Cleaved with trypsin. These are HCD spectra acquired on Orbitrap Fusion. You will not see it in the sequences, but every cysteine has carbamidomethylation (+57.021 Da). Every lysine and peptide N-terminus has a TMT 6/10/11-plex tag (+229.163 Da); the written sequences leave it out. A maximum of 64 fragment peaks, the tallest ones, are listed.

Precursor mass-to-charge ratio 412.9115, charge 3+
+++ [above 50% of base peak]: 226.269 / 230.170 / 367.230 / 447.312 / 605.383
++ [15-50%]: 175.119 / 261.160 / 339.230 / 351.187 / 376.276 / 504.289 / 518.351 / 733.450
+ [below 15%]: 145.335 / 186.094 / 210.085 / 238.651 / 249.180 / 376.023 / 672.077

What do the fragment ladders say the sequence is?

With m/z 412.9115 and charge 3+, the precursor has a neutral mass of 1235.713 Da.

y ladder, starting at 19.018 for water plus a proton, read from the C-terminus:
y1 376.276: +357.258 = K(+229.16)
y2 447.312: +71.036 = A
y3 518.351: +71.039 = A
y4 605.383: +87.032 = S
From: last y ion; to: whole peptide (MH+); difference: 631.34 = residues not identified by this step

b series | from N-terminus | start H+ (1.007):
b1 367.230: +366.223 = H with the terminal +229.16
b2 504.289: +137.059 = H

Across the two ladders, b 504.289 to the complement of y 605.383: 128.06 = Q

Sequence matched: HHQSAAK (theoretical mass 1235.714 Da).

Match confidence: confident
Peak identities:
ion	m/z
whole tag	230.170
b4-H2O++	351.187
b1	367.230
y1	376.276
y2	447.312
b2	504.289
y3	518.351
y4	605.383